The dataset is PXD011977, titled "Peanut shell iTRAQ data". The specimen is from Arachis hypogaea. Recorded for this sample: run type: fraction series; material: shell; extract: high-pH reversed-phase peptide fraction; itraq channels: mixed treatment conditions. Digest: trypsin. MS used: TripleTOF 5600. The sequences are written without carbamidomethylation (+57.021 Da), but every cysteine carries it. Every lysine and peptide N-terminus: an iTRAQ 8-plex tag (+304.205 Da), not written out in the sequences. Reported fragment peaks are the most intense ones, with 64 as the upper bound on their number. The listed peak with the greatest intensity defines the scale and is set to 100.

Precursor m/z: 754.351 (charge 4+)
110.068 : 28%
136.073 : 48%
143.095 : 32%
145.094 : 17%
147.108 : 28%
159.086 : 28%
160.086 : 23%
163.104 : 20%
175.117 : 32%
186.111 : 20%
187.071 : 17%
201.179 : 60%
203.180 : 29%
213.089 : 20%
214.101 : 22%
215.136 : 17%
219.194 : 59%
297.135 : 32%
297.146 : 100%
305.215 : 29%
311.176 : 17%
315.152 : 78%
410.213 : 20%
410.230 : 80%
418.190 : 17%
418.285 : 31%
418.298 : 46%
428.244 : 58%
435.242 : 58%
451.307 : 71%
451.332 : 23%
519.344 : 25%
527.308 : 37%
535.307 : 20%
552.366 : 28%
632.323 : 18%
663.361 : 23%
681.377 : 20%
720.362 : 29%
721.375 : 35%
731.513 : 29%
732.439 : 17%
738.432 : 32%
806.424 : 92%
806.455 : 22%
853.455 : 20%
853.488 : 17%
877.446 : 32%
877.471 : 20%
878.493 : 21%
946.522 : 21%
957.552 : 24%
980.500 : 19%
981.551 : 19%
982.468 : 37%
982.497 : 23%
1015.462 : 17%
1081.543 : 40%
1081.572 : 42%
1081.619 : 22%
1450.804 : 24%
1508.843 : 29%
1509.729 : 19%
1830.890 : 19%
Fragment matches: 175.117 = y(1) +R, 435.242 = y(3) +PY, 720.362 = y(6) +GEV, 418.298 = b(1) +I, 519.344 = b(2) +T, 806.424 = b(5) +GDD, 877.446 = b(6) +A, 1830.890 = b(14), 110.068 = immonium H, 305.215 = intact tag
Best candidate: ITGDDAPGETWHM[Oxidation]VFSTEGEVPYR
Certainty: high, 85%
Other candidates: another sequence or form, very low, 15%
Modified residues: oxidation on M13
Explained intensity: 19%
Cleavages seen: 8 of 23
Measured neutral mass: 3013.375 Da